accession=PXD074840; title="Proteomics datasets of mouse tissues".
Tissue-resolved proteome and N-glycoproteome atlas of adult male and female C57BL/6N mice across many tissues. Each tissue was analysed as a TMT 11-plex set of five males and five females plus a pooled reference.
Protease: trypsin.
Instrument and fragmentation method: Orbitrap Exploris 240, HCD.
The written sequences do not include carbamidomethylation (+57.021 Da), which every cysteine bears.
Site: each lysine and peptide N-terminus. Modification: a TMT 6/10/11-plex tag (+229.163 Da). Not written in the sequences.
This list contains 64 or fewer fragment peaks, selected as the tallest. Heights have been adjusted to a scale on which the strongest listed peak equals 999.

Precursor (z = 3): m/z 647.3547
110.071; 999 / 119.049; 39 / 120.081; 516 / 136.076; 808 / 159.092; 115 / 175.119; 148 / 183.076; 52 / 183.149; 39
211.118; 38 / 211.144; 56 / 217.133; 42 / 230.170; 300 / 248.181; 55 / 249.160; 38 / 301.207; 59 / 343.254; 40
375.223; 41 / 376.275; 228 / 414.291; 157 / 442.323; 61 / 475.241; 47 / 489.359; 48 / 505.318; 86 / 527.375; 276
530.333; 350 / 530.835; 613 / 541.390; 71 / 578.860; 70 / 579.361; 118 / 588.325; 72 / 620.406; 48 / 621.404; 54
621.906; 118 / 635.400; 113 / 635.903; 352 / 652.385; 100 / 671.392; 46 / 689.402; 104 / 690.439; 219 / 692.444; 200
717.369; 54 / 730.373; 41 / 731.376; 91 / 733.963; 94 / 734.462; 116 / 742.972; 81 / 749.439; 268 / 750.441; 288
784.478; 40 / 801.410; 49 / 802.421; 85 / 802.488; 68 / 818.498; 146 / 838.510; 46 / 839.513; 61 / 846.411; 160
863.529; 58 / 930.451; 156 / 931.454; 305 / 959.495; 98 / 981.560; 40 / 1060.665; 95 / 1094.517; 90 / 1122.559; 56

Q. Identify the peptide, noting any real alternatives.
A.
* AIIYQYIEEIYHR [99%]

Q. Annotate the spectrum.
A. H immonium = 110.071, Y immonium = 136.076, intact tag = 230.170, b3 = 527.375, b4 = 690.439, y6 = 846.411, b2 = 414.291, y1 = 175.119, b5 = 818.498, y7 = 959.495, y4 = 588.325, b1 = 301.207, y8 = 1122.559, y5 = 717.369, y3 = 475.241, b6 = 981.560

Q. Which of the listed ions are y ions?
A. y1, y3, y4, y5, y6, y7 and y8.

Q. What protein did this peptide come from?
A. Squalene synthase (Fdft1, P53798), residues 336 to 348; it is shared, with other genes numbering 1.

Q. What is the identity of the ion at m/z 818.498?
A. The peak at m/z 818.498 is assigned to b5, which represents the first 5 residues (AIIYQ), charge 1+.